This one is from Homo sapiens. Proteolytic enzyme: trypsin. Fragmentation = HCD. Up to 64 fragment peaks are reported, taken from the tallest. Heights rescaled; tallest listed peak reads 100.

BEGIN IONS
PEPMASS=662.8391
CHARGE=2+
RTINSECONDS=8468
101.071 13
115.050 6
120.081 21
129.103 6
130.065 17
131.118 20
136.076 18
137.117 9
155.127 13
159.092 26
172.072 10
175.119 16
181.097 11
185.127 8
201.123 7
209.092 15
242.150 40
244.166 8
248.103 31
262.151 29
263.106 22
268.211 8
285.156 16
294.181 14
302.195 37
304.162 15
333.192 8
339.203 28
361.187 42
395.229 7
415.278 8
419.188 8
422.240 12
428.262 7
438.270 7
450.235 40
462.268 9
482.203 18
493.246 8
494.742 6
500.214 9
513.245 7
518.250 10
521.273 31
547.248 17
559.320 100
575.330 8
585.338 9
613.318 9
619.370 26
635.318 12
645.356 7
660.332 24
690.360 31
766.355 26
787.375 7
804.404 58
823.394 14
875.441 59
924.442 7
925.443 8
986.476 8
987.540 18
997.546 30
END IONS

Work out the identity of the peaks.
y5 (559.320); y8 (875.441); y7 (804.404); internal LQ (242.150); b4 (450.235); y6 (690.360); b5 (521.273); y2 (262.151); internal PLQ (339.203); b7 (766.355); y1 (175.119); b2 (209.092); a3 (294.181); imm. Q (101.071); b6 (635.318); a4 (422.240); a2 (181.097); y4 (462.268); y9-H2O²⁺ (493.246); y9-NH3 (986.476); internal SI (201.123); y7-NH3 (787.375)

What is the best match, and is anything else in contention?
[Gln->pyro-Glu]-QPLQANMPSISR
Certainty: 99%

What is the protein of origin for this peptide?
Adenomatous polyposis coli protein (APC, P25054), residues 2215 to 2226.

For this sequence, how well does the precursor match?
Compared with the calculated m/z (662.8375), the error amounts to +2.4 ppm.

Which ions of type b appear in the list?
b2, b4, b5, b6 and b7.